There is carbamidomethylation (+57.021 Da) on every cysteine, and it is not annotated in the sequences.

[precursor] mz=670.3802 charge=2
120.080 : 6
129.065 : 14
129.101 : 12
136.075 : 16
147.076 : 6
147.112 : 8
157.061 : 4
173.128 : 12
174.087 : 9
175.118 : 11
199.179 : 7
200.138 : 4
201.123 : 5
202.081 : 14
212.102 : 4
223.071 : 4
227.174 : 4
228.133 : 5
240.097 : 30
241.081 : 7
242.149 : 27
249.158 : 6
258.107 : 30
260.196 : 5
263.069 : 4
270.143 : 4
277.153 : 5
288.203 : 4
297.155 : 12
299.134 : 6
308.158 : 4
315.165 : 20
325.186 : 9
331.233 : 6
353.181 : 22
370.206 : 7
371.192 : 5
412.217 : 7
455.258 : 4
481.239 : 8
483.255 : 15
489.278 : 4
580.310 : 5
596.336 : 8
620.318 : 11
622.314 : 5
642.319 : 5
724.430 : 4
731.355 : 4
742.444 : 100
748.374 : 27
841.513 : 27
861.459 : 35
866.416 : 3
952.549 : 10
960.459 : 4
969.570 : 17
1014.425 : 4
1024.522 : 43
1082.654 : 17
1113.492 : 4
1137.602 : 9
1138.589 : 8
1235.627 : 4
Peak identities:
147.112: y1 +K
260.196: y2 +L
331.233: y3 +A
742.444: y7
841.513: y8 +V
969.570: y9 +Q
1082.654: y10 +I
258.107: b2 +EQ
371.192: b3 +I
129.101: y1-H2O
724.430: y7-H2O
952.549: y9-NH3
240.097: b2-H2O
241.081: b2-NH3
353.181: b3-H2O
481.239: b4-H2O
580.310: b5-H2O
174.087: internal-SN-CO
200.138: internal-QV-CO
202.081: internal-SN
228.133: internal-QV
242.149: internal-QI
297.155: internal-SNL-H2O
299.134: internal-PSN
315.165: internal-SNL
325.186: internal-QVP
370.206: internal-QIQ
412.217: internal-QVPS
483.255: internal-PSNLA
596.336: internal-PSNLAL
Hits: {"EQIQVPSNLALK": 0.99}
Mods: none | Formula: C59H102N16O19 | Intensity explained: 61% | Bond coverage: 7 of 11 | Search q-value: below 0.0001 | From protein: Ras-related protein Rab-33A (RAB33A, Q14088) | Precursor neutral mass: 1338.746 Da | Order not fixed by the main ion series: E1-Q2, P6-L9

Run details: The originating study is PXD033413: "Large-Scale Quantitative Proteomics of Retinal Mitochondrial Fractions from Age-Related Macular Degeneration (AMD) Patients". Organism of origin: Homo sapiens. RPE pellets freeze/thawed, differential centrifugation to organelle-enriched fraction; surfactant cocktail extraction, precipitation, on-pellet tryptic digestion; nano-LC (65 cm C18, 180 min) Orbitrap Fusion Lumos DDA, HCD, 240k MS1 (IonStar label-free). Recorded for this sample: material: retinal pigment epithelium, organelle-enriched fraction; clinical group: no AMD (Minnesota Grading System stage 1). Protease: trypsin. Source instrument: Orbitrap Fusion Lumos.